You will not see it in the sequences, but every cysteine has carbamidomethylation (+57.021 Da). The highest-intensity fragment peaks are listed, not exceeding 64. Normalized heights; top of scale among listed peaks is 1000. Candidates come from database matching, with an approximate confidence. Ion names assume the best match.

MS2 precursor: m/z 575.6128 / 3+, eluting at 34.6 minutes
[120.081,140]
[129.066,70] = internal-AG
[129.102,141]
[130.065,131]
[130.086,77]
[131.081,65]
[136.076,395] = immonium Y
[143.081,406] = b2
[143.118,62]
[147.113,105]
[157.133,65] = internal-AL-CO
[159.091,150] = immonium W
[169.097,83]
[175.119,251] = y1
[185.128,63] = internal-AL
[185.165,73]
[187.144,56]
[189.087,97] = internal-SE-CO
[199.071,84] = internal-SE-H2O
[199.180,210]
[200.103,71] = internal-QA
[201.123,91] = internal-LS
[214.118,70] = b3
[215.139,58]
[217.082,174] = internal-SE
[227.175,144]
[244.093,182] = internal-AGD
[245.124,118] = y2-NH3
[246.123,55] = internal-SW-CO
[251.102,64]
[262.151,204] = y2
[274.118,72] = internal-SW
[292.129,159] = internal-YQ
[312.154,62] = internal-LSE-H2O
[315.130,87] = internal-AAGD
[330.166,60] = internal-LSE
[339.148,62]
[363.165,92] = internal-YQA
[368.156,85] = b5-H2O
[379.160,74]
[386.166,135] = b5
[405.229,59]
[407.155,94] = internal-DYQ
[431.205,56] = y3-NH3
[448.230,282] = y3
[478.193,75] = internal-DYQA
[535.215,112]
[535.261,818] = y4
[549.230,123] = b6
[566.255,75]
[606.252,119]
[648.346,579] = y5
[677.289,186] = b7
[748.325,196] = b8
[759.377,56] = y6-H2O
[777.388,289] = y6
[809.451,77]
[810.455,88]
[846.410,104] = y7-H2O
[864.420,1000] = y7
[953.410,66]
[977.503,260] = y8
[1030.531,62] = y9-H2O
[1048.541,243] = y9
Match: AAAGDYQALSELSWSR (high, 99%)
Modifications: none; Elemental formula: C75H113N21O26; Cleavages seen: 13 of 15; Protein's organism: Coprothermobacter proteolyticus; Observed mass: 1723.817 Da; Order not shown by the fragments: G4-D5

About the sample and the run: Sample conditions: organism: SEM1b microbial consortium (Ruminiclostridium thermocellum, Coprothermobacter proteolyticus, Methanothermobacter thermautotrophicus and others); material: cells from culture; medium: spruce cellulose medium; time: 13 h. enzyme=trypsin. How were the spectra acquired? On Q Exactive, using HCD.